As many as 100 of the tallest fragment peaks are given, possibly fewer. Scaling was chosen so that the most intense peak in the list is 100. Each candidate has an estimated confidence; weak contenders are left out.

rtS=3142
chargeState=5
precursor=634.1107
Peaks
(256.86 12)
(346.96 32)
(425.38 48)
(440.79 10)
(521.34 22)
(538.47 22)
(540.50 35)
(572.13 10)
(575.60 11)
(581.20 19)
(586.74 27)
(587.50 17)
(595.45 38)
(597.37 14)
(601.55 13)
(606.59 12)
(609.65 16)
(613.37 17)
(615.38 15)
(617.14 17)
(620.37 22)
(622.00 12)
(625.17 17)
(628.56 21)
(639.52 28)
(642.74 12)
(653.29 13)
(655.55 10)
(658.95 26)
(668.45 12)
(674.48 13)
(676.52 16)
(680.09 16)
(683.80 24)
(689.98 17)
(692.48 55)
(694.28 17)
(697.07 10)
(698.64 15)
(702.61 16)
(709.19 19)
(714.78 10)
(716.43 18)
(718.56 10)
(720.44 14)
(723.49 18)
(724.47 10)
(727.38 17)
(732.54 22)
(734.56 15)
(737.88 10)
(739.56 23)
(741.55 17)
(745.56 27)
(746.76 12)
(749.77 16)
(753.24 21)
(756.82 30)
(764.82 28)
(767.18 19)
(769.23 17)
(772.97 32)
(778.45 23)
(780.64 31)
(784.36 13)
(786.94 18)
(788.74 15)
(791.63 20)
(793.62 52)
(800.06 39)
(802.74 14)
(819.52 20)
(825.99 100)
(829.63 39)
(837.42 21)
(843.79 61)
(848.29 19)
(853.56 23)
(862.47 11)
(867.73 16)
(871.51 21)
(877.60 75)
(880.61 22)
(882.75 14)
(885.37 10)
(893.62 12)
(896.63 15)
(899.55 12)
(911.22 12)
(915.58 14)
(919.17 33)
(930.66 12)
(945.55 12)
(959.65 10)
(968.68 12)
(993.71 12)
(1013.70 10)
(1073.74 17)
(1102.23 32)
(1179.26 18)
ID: SGKGPIVMELQTYRYHGHSMSDPGISYR
Assignment confidence: very high, 99%
Mods: none
Calculated monoisotopic mass: 3165.5124 Da
Precursor mass error: +1.5 ppm
Matched intensity: 27%
From protein: Pyruvate dehydrogenase E1 component subunit alpha (PDHA1, A0A6J0TCX5)
Location: 285-312
Species: Pogona vitticeps
Interpreted peaks: 825.99 (b22^3); 843.79 (y21^3); 692.48 (y6); 425.38 (y3); 800.06 (y20^3); 595.45 (y5); 540.50 (b6); 346.96 (y6^2); 756.82 (y19^3); 639.52 (b7); 538.47 (y4); 521.34 (y4-17 or b14^3); 674.48 (y6-18); 899.55 (b9); 862.47 (b15^2); 959.65 (b17^2)

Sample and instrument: The material is from Pogona vitticeps. enzyme=trypsin. Measured on Orbitrap Fusion Lumos. Expect fragment mass errors of up to 0.5 m/z.